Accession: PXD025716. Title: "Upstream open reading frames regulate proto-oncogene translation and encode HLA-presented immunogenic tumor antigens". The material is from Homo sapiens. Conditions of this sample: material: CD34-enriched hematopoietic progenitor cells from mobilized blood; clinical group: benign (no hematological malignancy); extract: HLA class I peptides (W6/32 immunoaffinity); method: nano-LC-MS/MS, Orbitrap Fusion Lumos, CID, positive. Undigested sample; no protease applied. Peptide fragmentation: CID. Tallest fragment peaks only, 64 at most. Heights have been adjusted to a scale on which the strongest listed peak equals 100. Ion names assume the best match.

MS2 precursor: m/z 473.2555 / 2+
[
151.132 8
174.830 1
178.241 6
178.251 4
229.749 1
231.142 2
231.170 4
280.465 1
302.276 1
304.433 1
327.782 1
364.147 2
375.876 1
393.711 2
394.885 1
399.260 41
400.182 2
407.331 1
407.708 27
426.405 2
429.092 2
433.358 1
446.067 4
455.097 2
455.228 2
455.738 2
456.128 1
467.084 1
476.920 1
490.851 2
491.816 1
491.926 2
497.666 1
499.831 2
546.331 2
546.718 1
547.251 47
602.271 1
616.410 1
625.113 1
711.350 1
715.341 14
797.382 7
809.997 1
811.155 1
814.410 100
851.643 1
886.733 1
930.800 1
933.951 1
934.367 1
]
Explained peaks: 231.170 is y2 +VL, 399.260 is y4 +PA, 546.331 is y5 +F, 400.182 is b4, 547.251 is b5 +F, 715.341 is b7 +PA, 814.410 is b8 +V, 797.382 is b8-NH3
Peptide matches:
#1 SPTNFPAVL (0.99)
Chemical formula: C44H68N10O13 | Calculated mass: 944.4967 Da | Precursor mass error: -0.3 ppm | Organism: Homo sapiens | Neutral mass: 944.496 Da | Order not fixed by the main ion series: S1-N4, P6-A7